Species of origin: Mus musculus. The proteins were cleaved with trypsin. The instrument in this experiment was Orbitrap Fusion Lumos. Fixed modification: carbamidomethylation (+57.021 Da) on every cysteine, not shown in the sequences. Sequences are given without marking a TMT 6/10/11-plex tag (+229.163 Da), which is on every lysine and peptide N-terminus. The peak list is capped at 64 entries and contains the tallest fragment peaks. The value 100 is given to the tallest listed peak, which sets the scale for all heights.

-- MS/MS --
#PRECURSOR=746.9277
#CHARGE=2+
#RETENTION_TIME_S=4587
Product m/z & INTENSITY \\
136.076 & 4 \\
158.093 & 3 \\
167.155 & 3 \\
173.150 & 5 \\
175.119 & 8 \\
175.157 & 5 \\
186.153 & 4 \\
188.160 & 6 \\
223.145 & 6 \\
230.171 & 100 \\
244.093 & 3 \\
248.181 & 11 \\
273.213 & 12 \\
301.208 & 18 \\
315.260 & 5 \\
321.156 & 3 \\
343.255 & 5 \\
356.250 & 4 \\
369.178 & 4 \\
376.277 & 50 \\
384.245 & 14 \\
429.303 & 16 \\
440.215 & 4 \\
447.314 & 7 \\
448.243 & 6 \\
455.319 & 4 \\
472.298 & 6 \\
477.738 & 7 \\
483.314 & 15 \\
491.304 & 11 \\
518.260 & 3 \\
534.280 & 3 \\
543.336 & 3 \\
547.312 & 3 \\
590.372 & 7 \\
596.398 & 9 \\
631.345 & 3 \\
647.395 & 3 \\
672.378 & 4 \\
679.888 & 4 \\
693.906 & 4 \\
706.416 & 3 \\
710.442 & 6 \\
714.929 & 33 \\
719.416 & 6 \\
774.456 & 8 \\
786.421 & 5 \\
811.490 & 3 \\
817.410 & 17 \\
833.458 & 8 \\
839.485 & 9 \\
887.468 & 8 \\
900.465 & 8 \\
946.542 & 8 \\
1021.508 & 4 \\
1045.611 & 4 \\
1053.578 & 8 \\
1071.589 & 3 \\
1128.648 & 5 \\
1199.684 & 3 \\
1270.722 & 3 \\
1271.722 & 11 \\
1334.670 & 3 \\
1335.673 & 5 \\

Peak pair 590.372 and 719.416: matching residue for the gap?
The residue mass of glutamate (E) is 129.043, which matches the gap of 129.044.

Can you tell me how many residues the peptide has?
Number of residues: 9.

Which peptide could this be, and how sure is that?
AM[+15.9949]VLNEVDK (0.99)

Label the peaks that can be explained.
* 376.277 = y1 +K
* 491.304 = y2 +D
* 590.372 = y3 +V
* 719.416 = y4 +E
* 833.458 = y5 +N
* 946.542 = y6 +L
* 1045.611 = y7 +V
* 301.208 = b1 +A
* 448.243 = b2 +M[+15.9949]
* 547.312 = b3 +V
* 1128.648 = y8-CH4SO
* 384.245 = b2-CH4SO
* 483.314 = b3-CH4SO
* 596.398 = b4-CH4SO
* 710.442 = b5-CH4SO
* 839.485 = b6-CH4SO
* 1053.578 = b8-CH4SO
* 273.213 = a1
* 714.929 = p-CH4SO++
* 230.171 = tag ion

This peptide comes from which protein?
Oxysterol-binding protein-related protein 1 (Osbpl1a, Q91XL9), residues 853 to 861.

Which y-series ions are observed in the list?
y1, y2, y3, y4, y5, y6 and y7.